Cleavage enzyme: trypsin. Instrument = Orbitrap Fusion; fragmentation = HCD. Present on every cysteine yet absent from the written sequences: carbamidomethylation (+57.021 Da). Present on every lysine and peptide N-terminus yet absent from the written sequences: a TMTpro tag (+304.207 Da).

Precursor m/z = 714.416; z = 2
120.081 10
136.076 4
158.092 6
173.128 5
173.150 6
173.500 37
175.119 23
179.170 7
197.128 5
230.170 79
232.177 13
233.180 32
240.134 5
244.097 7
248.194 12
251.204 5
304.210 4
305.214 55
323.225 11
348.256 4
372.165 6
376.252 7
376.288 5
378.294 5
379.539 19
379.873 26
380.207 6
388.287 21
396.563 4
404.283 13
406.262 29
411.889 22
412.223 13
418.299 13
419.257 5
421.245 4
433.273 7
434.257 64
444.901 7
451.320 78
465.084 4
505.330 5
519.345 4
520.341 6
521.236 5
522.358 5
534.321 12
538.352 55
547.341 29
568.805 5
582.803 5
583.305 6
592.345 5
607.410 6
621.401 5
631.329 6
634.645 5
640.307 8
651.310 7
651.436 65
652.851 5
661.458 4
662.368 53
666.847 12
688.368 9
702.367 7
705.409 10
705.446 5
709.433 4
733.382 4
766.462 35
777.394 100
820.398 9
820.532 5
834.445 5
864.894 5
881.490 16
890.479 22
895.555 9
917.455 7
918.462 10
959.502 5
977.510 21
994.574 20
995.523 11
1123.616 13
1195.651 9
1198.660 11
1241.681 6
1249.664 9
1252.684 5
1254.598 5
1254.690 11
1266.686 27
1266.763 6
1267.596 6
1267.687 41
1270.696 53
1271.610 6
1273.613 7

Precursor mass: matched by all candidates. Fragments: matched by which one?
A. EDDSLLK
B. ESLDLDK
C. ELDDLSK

Option C: ELDDLSK. Match counts for b and y ions: 4 for A, 4 for B and 12 for C.

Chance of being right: 98%
What each peak is:
451.32 → y1+
538.35 → y2+
651.44 → y3+
766.46 → y4+
881.49 → y5+
994.57 → y6+
434.26 → b1+
547.34 → b2+
662.37 → b3+
777.39 → b4+
890.48 → b5+
977.51 → b6+
520.34 → y2-H2O+
959.50 → b6-H2O+
406.26 → a1+
519.35 → a2+
705.41 → prec-H2O++
305.21 → tag ion